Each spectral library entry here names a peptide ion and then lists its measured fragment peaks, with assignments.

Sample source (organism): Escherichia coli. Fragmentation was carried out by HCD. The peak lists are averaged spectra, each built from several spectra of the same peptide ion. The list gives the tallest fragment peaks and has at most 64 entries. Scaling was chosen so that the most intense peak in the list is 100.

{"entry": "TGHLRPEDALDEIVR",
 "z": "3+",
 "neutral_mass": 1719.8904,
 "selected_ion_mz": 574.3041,
 "peak_list": [[120.081, 61], [124.448, 13], [124.459, 15], [124.467, 18], [124.473, 12], [124.477, 37], [124.488, 68], [124.498, 80], [124.507, 100], [124.512, 36], [124.517, 43], [124.524, 70], [124.529, 36], [124.534, 50], [124.540, 29], [124.547, 28], [124.557, 12], [129.102, 27], [131.081, 17, "a2"], [133.043, 17], [136.076, 27], [147.113, 24], [153.102, 28], [157.134, 11], [159.076, 16, "b2"], [159.092, 32], [173.092, 12], [175.119, 82, "y1"], [185.165, 16], [187.144, 12], [195.087, 19], [199.180, 48], [201.105, 30], [201.123, 19], [213.159, 16], [229.100, 42], [242.150, 19], [244.093, 19], [244.165, 16], [246.127, 70], [257.160, 13, "y2-NH3"], [263.138, 11], [274.120, 14], [274.186, 41, "y2"], [296.135, 40, "b3"], [301.781, 63], [328.166, 22], [329.177, 13], [357.177, 15], [387.271, 29, "y3"], [459.312, 11], [498.054, 18], [516.313, 60, "y4"], [618.360, 11], [631.340, 91, "y5"], [713.387, 26, "y12^2"], [744.424, 26, "y6"], [815.460, 23, "y7"], [874.498, 31], [906.440, 16, "b8"], [920.460, 16], [921.467, 26], [977.477, 18, "b9"], [1156.579, 16, "y10"]]}
Match confidence: 99%